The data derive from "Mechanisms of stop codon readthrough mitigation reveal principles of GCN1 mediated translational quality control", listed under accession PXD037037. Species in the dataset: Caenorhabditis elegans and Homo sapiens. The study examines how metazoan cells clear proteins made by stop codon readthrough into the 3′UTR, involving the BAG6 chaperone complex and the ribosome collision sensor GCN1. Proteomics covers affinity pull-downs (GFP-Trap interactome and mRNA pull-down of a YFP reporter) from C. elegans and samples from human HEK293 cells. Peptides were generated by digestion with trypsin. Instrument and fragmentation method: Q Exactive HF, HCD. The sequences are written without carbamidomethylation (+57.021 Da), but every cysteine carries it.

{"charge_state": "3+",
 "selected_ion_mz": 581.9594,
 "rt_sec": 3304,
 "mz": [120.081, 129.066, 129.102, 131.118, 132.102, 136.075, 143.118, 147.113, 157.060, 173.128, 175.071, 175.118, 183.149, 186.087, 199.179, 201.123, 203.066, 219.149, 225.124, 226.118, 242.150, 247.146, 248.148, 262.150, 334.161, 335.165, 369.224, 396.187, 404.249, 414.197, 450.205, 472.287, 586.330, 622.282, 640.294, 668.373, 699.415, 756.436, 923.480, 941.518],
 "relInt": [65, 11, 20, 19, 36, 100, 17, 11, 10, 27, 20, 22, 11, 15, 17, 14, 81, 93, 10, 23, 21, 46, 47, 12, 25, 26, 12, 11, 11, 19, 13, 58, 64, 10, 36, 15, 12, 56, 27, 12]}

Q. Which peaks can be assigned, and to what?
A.
m/z 175.118: y1
m/z 262.150: y2
m/z 472.287: y4
m/z 586.330: y5
m/z 699.415: y6
m/z 756.436: y7
m/z 941.518: y9
m/z 226.118: b2
m/z 414.197: b4
m/z 640.294: b6
m/z 396.187: b4-H2O
m/z 622.282: b6-H2O
m/z 136.075: imm(Y)

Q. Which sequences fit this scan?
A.
1) PQTSPEYGQGINPISR | very high

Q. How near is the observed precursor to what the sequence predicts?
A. Calculated m/z: 581.9602; error: -1.4 ppm.

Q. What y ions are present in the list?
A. y1, y2, y4, y5, y6, y7 and y9.

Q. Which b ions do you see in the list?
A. b2, b4 and b6.

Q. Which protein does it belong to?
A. Double-stranded RNA-binding protein Staufen homolog 1 (STAU1, O95793, Homo sapiens), residues 275 to 290.